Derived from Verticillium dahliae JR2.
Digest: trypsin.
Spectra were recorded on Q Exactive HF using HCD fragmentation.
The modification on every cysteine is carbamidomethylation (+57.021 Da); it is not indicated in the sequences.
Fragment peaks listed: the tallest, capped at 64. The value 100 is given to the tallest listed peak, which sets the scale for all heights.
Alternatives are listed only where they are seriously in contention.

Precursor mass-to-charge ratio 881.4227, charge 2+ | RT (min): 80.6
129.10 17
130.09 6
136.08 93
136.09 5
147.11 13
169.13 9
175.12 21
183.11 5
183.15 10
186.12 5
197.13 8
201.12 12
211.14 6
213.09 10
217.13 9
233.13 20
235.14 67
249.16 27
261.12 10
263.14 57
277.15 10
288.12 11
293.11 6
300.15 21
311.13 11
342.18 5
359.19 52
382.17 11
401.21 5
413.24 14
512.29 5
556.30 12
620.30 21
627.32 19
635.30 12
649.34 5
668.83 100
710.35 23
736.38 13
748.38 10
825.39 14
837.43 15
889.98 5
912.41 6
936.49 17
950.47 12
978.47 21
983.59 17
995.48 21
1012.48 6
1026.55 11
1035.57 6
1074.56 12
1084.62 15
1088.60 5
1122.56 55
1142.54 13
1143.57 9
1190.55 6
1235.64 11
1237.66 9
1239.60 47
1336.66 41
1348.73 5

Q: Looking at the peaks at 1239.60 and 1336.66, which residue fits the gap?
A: Gap: 97.06 | Match: proline (P) | Residue mass: 97.05

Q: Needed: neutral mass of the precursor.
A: 1760.831 Da, found by subtracting 1.00728 from the m/z and multiplying the difference by 2.

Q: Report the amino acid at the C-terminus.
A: Lysine (K).

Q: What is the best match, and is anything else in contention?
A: YVYPPFGIDFGFPDK - 0.90

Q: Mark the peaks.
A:
ion	m/z
y1	147.11
y3	359.19
y6	710.35
y9	995.48
y10	1142.54
y11	1239.60
y12	1336.66
y12++	668.83
b2	263.14
b5	620.30
y1-H2O	129.10
y1-NH3	130.09
a2	235.14
int PD	213.09
int YP-CO	233.13
int YP	261.12
int PPF	342.18
int PPFGI	512.29
int PPFGID	627.32
immonium Y	136.08
Likely interfering peptide: ADLLLLPEAYLGGYPR, 2+, precursor 880.98. Ions: y1 175.12, b3 300.15, b4 413.24, y10 1122.56, y11 1235.64, y12 1348.73